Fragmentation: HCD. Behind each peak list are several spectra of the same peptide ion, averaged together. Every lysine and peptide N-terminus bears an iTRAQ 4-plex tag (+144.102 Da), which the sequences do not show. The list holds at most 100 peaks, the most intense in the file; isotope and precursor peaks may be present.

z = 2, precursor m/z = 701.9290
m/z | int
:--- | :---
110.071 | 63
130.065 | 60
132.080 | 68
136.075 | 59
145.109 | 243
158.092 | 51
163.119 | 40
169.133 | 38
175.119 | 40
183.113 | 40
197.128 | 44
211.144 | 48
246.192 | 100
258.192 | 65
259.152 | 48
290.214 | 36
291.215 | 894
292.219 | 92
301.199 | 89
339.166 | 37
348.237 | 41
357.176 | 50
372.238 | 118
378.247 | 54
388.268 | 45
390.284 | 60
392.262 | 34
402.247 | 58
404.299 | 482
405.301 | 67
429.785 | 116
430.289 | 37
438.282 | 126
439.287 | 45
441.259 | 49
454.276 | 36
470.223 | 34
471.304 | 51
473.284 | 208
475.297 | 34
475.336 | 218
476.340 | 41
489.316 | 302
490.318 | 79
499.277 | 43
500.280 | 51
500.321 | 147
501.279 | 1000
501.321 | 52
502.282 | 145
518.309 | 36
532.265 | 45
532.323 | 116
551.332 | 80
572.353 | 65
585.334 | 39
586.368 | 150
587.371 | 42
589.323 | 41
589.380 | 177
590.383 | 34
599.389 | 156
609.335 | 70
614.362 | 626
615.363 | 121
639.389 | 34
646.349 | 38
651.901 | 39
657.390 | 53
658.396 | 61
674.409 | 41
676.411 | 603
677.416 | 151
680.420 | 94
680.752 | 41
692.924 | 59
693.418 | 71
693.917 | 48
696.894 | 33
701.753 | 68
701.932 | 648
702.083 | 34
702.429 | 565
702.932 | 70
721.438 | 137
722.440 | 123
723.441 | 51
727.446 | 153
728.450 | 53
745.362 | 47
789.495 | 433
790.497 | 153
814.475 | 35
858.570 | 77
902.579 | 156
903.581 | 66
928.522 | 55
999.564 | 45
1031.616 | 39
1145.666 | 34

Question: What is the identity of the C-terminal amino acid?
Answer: It is lysine (K).

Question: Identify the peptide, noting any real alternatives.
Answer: INEILSNALK
Confidence in the match: confident

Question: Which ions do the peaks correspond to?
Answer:
b(3) 501.279
y(1) 291.215
prec^2 701.932
b(4) 614.362
y(5) 676.411
prec^2 M+1 702.429
y(2) 404.299
y(6) 789.495
cleaved tag 145.109
y(3) 475.336
a(3) 473.284
y(4) 589.380
y(7) 902.579
y(6) M+1 790.497
b(5) 727.446
y(5) M+1 677.416
a(4) 586.368
b(3) M+1 502.282
b(4) M+1 615.363
b(2) 372.238
y(1) M+1 292.219
prec-17^2 693.418
prec^2 M+2 702.932
y(2) M+1 405.301
y(7) M+1 903.581
y(4)-17 572.353
b(1) 258.192
y(5)-18 658.396
prec-18^2 692.924
b(7) 928.522
b(5) M+1 728.450
internal NEI 357.176
prec-17^2 M+1 693.917
b(8) 999.564
a(4) M+1 587.371
y(3) M+1 476.340
y(8) 1031.616
internal NEI-18 339.166
b(6) 814.475
y(4) M+1 590.383
y(9) 1145.666

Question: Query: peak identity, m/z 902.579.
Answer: The ion observed at m/z 902.579 is y(7). It represents the last 7 residues (ILSNALK), charge 1+.

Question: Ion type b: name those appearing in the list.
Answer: b1, b2, b3, b4, b5, b6, b7 and b8.

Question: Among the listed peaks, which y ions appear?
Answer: y1, y2, y3, y4, y5, y6, y7, y8 and y9.